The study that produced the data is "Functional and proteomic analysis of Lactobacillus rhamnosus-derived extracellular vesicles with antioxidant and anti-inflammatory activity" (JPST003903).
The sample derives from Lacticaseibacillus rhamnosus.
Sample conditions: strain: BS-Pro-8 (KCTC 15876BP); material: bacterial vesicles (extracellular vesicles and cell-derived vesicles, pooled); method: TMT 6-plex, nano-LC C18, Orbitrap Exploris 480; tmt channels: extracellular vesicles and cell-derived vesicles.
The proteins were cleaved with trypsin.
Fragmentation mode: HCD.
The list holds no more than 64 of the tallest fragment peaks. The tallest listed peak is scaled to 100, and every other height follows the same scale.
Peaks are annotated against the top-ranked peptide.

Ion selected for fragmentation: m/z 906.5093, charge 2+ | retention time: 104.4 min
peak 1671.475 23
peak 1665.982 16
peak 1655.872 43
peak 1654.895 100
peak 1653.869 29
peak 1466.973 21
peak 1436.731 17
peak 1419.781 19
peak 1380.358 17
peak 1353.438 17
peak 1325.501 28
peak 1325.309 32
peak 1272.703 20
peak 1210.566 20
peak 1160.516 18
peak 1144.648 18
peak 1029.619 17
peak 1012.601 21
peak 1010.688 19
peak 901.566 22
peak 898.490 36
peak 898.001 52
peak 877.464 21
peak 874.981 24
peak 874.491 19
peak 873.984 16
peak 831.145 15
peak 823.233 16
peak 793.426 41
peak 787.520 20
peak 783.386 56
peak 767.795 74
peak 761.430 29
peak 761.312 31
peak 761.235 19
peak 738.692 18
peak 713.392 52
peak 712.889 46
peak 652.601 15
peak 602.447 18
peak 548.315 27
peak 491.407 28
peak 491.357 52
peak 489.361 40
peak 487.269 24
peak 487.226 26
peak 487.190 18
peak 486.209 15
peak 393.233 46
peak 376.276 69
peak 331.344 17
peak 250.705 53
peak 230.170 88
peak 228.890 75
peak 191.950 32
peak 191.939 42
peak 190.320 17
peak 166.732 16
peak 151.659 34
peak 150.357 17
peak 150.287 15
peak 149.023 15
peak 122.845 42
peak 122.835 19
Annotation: 376.276 (y(1) +K[TMT6plex]); 489.361 (y(2) +L); 602.447 (y(3) +L); 787.520 (y(5) +NA); 901.566 (y(6) +N); 1029.619 (y(7) +Q); 1144.648 (y(8) +D); 1272.703 (y(9) +Q); 1419.781 (y(10) +F); 393.233 (b(1) +[TMT6plex]-Y); 783.386 (b(4) +FQD); 1210.566 (b(8)); 1436.731 (b(10) +LL); 1012.601 (y(7)-NH3); 898.001 (precursor-NH3^2); 230.170 (cleaved tag)
Sequence: [TMT6plex]-YFQDQNNALLK[TMT6plex] (prob. 99%)
Modifications: a TMT 6/10/11-plex tag on the N-terminus and a TMT 6/10/11-plex tag on K11
Mass error: +3.2 ppm
Matched intensity: 28%
Measured neutral mass: 1811.004 Da
Order not fixed by the main ion series: N7-A8